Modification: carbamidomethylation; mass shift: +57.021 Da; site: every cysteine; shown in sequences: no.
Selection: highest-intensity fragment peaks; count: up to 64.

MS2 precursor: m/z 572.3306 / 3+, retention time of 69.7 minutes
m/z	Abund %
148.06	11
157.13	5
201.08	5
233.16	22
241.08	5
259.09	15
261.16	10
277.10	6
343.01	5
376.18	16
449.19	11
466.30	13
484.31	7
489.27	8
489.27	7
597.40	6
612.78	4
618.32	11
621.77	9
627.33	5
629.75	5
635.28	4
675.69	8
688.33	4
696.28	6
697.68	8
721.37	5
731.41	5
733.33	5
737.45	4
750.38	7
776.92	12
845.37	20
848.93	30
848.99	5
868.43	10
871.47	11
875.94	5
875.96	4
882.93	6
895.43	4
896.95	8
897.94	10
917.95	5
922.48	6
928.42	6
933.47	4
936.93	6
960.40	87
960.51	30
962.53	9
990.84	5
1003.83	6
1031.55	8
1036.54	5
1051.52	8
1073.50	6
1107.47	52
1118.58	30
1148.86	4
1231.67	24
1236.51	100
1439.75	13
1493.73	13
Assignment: ALISVISAGTALESINR, probability 0.90
Modifications: none
Molecular formula: C74H131N21O25
Calculated mass: 1713.9625 Da
Error: +4.4 ppm
Explained intensity: 18%
Bonds covered: 7 of 16
Measured neutral mass: 1713.970 Da
Residues the ladder does not order: A1-V5, G9-A11, S14-R17
Assignments: 466.30 (b(5)-H2O+), 484.31 (b(5)+), 489.27 (y(4)+), 597.40 (b(6)+), 618.32 (y(5)+), 731.41 (y(6)+), 737.45 (b(8)-H2O+), 960.51 (y(9)+), 1031.55 (y(10)+), 1118.58 (y(11)+), 1231.67 (y(12)+)

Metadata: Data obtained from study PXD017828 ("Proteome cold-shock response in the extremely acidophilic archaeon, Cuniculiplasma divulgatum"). Source organism: Cuniculiplasma divulgatum. Conditions of this sample: strain: S5 (JCM 30642T); material: cells; medium: modified DSMZ medium 88. Peptides were generated by digestion with trypsin.